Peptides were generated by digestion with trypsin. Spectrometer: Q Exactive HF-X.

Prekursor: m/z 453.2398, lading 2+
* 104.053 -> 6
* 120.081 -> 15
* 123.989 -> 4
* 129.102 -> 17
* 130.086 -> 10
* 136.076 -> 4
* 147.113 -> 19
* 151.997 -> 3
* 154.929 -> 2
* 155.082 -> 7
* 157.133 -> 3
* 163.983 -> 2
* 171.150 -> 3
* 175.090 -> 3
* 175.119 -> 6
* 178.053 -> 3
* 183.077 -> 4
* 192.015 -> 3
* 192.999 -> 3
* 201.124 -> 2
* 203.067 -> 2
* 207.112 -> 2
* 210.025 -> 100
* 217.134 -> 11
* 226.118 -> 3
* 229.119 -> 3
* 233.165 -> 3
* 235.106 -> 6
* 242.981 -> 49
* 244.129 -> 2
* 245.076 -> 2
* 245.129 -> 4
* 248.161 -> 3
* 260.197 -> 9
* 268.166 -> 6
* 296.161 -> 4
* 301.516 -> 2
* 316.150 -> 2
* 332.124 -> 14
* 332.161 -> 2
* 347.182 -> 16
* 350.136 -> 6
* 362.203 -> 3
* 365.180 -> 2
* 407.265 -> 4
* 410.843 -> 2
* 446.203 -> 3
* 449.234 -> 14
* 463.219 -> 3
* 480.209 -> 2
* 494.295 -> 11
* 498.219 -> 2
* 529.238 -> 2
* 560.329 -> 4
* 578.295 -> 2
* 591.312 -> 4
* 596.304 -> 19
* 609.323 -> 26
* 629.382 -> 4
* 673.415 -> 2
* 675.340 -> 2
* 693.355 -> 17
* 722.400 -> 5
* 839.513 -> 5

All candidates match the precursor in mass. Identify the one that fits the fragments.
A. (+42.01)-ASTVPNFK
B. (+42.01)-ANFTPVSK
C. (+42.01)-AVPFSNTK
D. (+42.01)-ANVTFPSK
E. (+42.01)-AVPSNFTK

C, that is, (+42.01)-AVPFSNTK.

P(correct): 99%
Matched peaks:
m/z 147.113: y1
m/z 248.161: y2
m/z 362.203: y3
m/z 449.234: y4
m/z 596.304: y5
m/z 693.355: y6
m/z 347.182: y6(2+)
m/z 129.102: y1-H2O
m/z 130.086: y1-NH3
m/z 578.295: y5-H2O
m/z 675.340: y6-H2O
m/z 332.161: internal PFS
m/z 446.203: internal PFSN
m/z 120.081: F immonium